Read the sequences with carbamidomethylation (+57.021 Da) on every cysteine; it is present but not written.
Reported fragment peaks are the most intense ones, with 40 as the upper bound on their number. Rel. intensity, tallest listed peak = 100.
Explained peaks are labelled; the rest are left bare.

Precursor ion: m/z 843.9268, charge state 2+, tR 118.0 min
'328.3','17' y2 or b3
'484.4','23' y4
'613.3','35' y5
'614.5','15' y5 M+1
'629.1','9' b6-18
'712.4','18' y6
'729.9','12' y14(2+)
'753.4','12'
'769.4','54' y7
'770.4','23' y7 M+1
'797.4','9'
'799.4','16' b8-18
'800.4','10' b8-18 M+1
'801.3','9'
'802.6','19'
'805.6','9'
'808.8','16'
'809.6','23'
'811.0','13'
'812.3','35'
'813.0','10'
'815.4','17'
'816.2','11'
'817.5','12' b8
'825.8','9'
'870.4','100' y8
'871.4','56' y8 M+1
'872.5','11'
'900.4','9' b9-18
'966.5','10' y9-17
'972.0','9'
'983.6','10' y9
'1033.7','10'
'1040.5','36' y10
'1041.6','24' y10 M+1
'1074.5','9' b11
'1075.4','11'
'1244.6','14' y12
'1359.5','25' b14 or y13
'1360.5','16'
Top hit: DIVDGM[Oxidation]GITGVEGVFR[Label:13C(6)] - 99%
Matched intensity: 68%
Cleavages seen: 9 of 15
Protein match: Serine-protein kinase ATM (ATM, Q13315)
Species: Homo sapiens
Order not shown by the fragments: D1-I2, V3-D4, G5-M6, G13-R16

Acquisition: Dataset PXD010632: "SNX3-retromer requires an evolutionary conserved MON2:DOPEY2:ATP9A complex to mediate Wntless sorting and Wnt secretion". The sample material stems from Homo sapiens. Sample conditions: strain: RPE-1; material: cell lysate; extract: GFP nanotrap immunoprecipitation; silac channels: GFP (light), GFP-SNX3 (medium), GFP-SNX12 (heavy). The proteins were cleaved with trypsin. The fragmentation method was CID, and the measurements were made on LTQ Orbitrap Velos. Fragment masses are of low resolution, good to about 0.5 m/z.